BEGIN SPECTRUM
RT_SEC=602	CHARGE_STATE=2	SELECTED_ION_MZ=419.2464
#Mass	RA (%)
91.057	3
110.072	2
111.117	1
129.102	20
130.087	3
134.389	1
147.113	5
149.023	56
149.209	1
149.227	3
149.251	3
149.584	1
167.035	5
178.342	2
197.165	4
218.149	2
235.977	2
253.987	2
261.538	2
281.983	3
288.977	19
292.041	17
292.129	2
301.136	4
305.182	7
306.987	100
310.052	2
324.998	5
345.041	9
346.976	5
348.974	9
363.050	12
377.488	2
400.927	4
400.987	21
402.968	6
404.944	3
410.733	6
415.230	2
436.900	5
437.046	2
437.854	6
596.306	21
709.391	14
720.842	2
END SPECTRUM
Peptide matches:
#1 KIYQSAK, probability 0.90
Molecular formula: C38H64N10O11; Calculated mass: 836.4756 Da; Bond coverage: 5 of 6; Source protein: 2S seed storage protein 3 (AT2S3, P15459); Position in protein: 131-137
Fragment assignments: y1+ (147.113); y2+ (218.149); y3+ (305.182); y5+ (596.306); y6+ (709.391); y1-H2O+ (129.102); y1-NH3+ (130.087); y4-H2O+ (415.230); parent-NH3++ (410.733)

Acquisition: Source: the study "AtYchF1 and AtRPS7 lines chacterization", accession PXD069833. Species of origin: Arabidopsis thaliana. Whole 11-day-old seedlings ground in liquid nitrogen; protein extracted, chloroform-methanol precipitated, urea lysis, DTT/iodoacetamide, overnight tryptic digestion, C18 desalting; label-free LC-MS/MS on Orbitrap Fusion Lumos. The sample: material: whole seedlings; time: 11 days old. The digestion used trypsin. MS2 spectra: HCD, acquired on Orbitrap Fusion Lumos.